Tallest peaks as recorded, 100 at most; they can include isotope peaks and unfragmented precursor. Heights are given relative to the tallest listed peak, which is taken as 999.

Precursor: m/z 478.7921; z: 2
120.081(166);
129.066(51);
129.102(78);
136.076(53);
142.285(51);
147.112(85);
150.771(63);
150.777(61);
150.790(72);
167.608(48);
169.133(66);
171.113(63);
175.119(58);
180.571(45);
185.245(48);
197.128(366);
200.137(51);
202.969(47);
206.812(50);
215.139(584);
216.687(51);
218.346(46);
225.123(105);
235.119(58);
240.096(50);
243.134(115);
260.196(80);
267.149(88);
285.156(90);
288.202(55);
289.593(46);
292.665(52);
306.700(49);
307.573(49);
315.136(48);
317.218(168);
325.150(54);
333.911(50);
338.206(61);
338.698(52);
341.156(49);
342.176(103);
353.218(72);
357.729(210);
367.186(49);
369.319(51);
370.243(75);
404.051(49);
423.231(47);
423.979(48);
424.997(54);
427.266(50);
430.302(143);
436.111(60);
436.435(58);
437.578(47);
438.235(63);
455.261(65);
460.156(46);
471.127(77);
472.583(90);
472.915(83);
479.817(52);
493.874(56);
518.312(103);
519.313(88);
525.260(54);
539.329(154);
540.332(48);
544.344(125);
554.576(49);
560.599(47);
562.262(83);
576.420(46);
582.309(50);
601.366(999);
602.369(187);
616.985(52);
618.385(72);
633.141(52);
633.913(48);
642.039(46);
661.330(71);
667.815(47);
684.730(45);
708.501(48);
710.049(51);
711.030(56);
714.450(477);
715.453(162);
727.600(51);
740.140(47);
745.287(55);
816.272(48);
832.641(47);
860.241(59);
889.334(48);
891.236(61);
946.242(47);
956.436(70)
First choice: ELLGNIGLK 0.99
Formula: C43H77N11O13
Calculated mass: 955.5702 Da
Explained intensity: 42%
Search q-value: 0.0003
Observed mass: 955.570 Da
Peak annotations: 147.112: y1; 260.196: y2; 317.218: y3; 430.302: y4; 544.344: y5; 601.366: y6; 714.450: y7; 357.729: y7++; 243.134: b2; 129.102: y1-H2O; 225.123: b2-H2O; 338.206: b3-H2O; 215.139: a2; 285.156: internal-LGN; 342.176: internal-GNIG; 602.369: y6 iso1; 715.453: y7 iso1

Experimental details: The material is from Chlamydomonas reinhardtii. Experimental condition: material: soluble secretome of mating gametes; extract: SDS-PAGE gel slice, tryptic digest. Proteolytic enzyme: trypsin. Source instrument: Orbitrap Fusion.